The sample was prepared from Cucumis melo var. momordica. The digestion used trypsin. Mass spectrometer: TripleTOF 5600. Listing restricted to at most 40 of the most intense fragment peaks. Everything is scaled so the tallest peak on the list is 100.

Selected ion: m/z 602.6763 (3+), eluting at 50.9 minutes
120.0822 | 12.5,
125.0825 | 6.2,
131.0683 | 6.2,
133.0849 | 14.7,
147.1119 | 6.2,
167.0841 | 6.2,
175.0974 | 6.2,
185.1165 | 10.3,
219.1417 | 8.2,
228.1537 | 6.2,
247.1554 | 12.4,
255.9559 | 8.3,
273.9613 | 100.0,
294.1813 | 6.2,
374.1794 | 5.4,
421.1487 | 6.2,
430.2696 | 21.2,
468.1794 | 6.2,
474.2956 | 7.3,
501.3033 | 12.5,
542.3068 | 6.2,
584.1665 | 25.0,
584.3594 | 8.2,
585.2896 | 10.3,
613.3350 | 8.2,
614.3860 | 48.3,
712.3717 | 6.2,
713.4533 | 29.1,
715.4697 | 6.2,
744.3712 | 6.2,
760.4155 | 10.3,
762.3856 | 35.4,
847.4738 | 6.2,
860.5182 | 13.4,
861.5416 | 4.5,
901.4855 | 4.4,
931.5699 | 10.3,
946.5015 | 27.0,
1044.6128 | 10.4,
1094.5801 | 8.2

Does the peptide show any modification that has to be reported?
No modifications to list.

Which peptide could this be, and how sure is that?
YGLPPSFLAFVLAPSVK [99%]

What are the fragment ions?
120.0822: imm(F)
147.1119: y1
430.2696: y4
501.3033: y5
613.3350: internal-PPSFLA
614.3860: y6
713.4533: y7
744.3712: b7-H2O
762.3856: b7
860.5182: y8
931.5699: y9
946.5015: b9